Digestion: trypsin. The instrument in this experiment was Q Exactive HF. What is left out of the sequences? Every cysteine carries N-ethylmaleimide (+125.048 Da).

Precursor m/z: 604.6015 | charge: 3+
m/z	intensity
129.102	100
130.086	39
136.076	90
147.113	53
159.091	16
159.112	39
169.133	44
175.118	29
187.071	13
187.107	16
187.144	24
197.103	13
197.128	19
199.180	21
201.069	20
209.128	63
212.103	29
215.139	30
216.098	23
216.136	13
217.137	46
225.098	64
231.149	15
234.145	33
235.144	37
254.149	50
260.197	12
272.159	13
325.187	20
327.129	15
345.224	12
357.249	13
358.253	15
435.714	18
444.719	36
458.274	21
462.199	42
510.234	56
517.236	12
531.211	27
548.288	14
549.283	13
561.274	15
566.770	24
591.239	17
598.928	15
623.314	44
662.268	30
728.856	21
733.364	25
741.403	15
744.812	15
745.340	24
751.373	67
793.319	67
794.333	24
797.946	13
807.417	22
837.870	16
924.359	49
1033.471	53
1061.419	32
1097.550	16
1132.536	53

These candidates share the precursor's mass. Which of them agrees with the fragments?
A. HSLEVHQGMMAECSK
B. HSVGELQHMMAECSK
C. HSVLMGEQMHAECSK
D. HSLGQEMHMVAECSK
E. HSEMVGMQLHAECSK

B fits best.

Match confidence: very strong
Fragment matches:
- y1, 147.113
- y2, 234.145
- y3, 462.199
- y4, 591.239
- y6, 793.319
- y7, 924.359
- y8, 1061.419
- y8²⁺, 531.211
- y12²⁺, 744.812
- y14²⁺, 837.870
- b2, 225.098
- b5, 510.234
- b6, 623.314
- b7, 751.373
- b8²⁺, 444.719
- y1-H2O, 129.102
- y1-NH3, 130.086
- y2-H2O, 216.136
- b7-H2O, 733.364
- b8-H2O²⁺, 435.714
- a2, 197.103
- prec-NH3³⁺, 598.928